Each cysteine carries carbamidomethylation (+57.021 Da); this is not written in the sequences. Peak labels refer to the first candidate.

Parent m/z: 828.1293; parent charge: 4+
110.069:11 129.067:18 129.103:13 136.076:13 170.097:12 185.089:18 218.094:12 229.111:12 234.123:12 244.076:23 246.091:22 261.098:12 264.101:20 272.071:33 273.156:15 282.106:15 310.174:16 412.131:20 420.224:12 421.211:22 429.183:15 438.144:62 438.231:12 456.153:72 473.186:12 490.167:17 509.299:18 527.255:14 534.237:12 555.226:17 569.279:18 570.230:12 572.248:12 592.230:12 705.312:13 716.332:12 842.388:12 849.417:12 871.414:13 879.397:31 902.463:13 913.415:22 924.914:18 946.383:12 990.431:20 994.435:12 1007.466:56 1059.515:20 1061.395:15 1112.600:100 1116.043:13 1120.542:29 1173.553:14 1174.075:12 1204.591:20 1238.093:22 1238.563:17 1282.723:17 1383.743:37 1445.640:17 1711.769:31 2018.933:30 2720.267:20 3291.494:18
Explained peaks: 310.174 -> y2; 438.231 -> y3; 569.279 -> y4; 716.332 -> y5; 879.397 -> y6; 1007.466 -> y7; 1120.542 -> y8; 1711.769 -> y13; 924.914 -> y14^2; 2018.933 -> y16; 1059.515 -> y17^2; 1116.043 -> y18^2; 1173.553 -> y19^2; 1238.093 -> y20^2; 2720.267 -> y22; 129.103 -> y1-18; 420.224 -> y3-18; 421.211 -> y3-17; 990.431 -> y7-17; 272.071 -> b2-17; 473.186 -> b4-18; 572.248 -> b5-18; 946.383 -> b8-18; 1061.395 -> b9-18; 261.098 -> a2; 110.069 -> imm H; 136.076 -> imm Y
Candidate sequences:
  QCTTVNMEDLVVAHHEMGHIQYFMQYK: very strong, 99%
Modifications: only the fixed ones
Theoretical neutral mass: 3308.4875 Da
Precursor mass error: +0.2 ppm
Matched intensity: 40%
Cleavages seen: 15 of 26

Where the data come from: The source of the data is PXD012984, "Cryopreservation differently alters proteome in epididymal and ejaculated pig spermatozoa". The sample was prepared from Sus scrofa domesticus. Conditions of this sample: material: spermatozoa. The protease used was trypsin. The instrument in this experiment was TripleTOF 5600.